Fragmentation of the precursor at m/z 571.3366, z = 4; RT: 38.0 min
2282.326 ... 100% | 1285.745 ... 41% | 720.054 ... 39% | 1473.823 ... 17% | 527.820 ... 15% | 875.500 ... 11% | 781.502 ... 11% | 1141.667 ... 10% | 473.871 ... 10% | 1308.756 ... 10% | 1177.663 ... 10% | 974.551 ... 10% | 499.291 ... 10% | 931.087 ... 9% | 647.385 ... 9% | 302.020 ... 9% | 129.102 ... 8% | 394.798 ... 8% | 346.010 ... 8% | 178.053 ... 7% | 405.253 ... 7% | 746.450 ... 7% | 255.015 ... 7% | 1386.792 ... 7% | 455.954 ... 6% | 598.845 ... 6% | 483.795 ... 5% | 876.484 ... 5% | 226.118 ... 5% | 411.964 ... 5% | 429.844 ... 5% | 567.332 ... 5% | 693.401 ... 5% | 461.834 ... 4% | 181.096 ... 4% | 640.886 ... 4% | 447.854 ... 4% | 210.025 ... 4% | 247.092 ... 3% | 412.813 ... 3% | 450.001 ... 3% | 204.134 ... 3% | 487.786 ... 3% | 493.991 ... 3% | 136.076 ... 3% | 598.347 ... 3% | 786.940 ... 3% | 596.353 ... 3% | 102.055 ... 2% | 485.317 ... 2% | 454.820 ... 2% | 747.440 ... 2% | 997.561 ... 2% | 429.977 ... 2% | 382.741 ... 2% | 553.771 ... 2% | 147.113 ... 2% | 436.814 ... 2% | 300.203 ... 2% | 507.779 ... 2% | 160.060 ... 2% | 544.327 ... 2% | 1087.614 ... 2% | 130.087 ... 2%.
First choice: TRKVPQVSTPTLVEVSRSLGK, confident, 99%
PTMs: none | Calculated mass: 2281.3118 Da | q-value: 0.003 | Protein: Albumin (ALB, P02769) | Location: 435-455 | Order taken from the database: T1-V4, P5-Q6, P10-T11, S16-L19
Marked peaks:
2282.326 ... 100% (precursor) | 1285.745 ... 41% (y12) | 720.054 ... 39% (none) | 1473.823 ... 17% (y14) | 527.820 ... 15% (none) | 875.500 ... 11% (y8) | 781.502 ... 11% (none) | 1141.667 ... 10% (precursor++) | 473.871 ... 10% (none) | 1308.756 ... 10% (b12) | 1177.663 ... 10% (b11-H2O) | 974.551 ... 10% (y9) | 499.291 ... 10% (b9++) | 931.087 ... 9% (none) | 647.385 ... 9% (y6) | 302.020 ... 9% (none) | 129.102 ... 8% (y1-H2O) | 394.798 ... 8% (none) | 346.010 ... 8% (none) | 178.053 ... 7% (none) | 405.253 ... 7% (b7++) | 746.450 ... 7% (y7) | 255.015 ... 7% (none) | 1386.792 ... 7% (y13) | 455.954 ... 6% (none) | 598.845 ... 6% (none) | 483.795 ... 5% (none) | 876.484 ... 5% (none) | 226.118 ... 5% (none) | 411.964 ... 5% (none) | 429.844 ... 5% (none) | 567.332 ... 5% (none) | 693.401 ... 5% (b6-NH3) | 461.834 ... 4% (none) | 181.096 ... 4% (none) | 640.886 ... 4% (none) | 447.854 ... 4% (none) | 210.025 ... 4% (none) | 247.092 ... 3% (none) | 412.813 ... 3% (none) | 450.001 ... 3% (none) | 204.134 ... 3% (y2) | 487.786 ... 3% (y9++) | 493.991 ... 3% (none) | 136.076 ... 3% (none) | 598.347 ... 3% (b11++) | 786.940 ... 3% (y15++) | 596.353 ... 3% (none) | 102.055 ... 2% (immonium E) | 485.317 ... 2% (b4) | 454.820 ... 2% (none) | 747.440 ... 2% (none) | 997.561 ... 2% (b9) | 429.977 ... 2% (none) | 382.741 ... 2% (none) | 553.771 ... 2% (none) | 147.113 ... 2% (y1) | 436.814 ... 2% (none) | 300.203 ... 2% (none) | 507.779 ... 2% (none) | 160.060 ... 2% (none) | 544.327 ... 2% (y10++) | 1087.614 ... 2% (none) | 130.087 ... 2% (y1-NH3).

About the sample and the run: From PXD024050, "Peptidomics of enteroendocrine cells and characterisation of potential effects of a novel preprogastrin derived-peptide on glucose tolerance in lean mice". Derived from Mus musculus. No digest: the peptides were measured without adding a protease. Note that the instrument was Q Exactive.